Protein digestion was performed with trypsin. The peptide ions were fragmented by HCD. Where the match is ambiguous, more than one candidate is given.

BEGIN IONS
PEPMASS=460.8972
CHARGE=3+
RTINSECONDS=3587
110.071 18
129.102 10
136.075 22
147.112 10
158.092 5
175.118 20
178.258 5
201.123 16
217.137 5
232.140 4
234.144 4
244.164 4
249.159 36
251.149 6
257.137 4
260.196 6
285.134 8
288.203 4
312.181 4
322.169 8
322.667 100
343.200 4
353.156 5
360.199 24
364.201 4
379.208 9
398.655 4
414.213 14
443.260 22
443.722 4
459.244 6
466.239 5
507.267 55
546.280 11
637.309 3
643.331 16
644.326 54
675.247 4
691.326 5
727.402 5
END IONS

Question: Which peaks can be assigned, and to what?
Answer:
110.071,immonium H
158.092,y1-NH3
175.118,y1
312.181,y2
322.169,y5++
353.156,b4
459.244,y3
466.239,b5
546.280,y4
637.309,b7
643.331,y5

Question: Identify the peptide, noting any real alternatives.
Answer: SGAHIGNTPSFHR
ID confidence: high